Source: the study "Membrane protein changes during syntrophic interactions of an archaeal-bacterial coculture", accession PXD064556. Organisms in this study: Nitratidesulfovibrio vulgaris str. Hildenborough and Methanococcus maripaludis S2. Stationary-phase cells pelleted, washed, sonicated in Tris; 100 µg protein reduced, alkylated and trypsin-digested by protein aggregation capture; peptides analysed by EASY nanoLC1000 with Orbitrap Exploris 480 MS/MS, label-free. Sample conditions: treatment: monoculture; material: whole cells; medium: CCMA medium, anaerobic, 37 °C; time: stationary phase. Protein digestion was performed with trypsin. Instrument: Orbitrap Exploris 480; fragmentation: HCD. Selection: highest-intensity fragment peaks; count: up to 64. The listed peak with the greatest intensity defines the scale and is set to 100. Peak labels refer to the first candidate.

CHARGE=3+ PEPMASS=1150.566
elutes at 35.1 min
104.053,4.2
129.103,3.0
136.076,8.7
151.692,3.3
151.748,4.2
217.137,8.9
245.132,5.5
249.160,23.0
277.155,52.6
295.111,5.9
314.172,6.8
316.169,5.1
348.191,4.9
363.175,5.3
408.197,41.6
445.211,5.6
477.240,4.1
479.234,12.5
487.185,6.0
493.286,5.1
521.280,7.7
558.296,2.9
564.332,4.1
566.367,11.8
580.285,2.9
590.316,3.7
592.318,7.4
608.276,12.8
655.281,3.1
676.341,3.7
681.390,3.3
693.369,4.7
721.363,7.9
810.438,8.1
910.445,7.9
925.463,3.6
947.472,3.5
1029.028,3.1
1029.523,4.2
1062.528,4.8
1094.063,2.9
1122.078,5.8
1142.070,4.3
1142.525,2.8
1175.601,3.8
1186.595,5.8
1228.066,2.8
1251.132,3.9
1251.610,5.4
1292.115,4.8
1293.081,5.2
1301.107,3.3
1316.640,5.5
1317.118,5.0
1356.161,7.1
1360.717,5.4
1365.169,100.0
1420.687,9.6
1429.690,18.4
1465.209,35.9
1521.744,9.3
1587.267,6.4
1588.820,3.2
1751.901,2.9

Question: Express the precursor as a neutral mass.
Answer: The expression (m/z − 1.00728) × 3 evaluates to 3448.676 Da.

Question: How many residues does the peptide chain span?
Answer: The peptide has 29 residues.

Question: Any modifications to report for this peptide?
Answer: None to report.

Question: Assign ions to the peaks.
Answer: 104.053 is immonium M, 129.103 is y1-H2O, 136.076 is immonium Y, 217.137 is int. MI-CO, 245.132 is int. MI, 249.160 is a2, 277.155 is b2, 295.111 is int. YM, 314.172 is int. IAE, 316.169 is int. MIA, 408.197 is b3, 445.211 is int. MIAE, 479.234 is int. YMIA, 487.185 is int. EPME, 493.286 is a4, 521.280 is b4, 566.367 is y4, 592.318 is b5, 681.390 is y5, 693.369 is a6, 721.363 is b6, 810.438 is y6, 925.463 is y7, 1029.028 is y17 2+, 1029.523 is y17 2+ isotope, 1062.528 is y8, 1122.078 is y19 2+, 1175.601 is y9, 1186.595 is y20 2+, 1251.132 is y21 2+, 1316.640 is y22 2+, 1356.161 is y23-H2O 2+, 1360.717 is y11, 1365.169 is y23 2+, 1420.687 is y24-H2O 2+, 1429.690 is y24 2+, 1465.209 is y25 2+, 1521.744 is y26 2+, 1587.267 is y27 2+, 1588.820 is y13, 1751.901 is y14

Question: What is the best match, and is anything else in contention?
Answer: LYMIAEPMEESVYAAYVEGKLHDEDYKKK (0.99)

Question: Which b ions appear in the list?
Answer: b2, b3, b4, b5 and b6.

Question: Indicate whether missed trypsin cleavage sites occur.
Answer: Cleavage did not occur after K20, K27 and K28; the total is 3.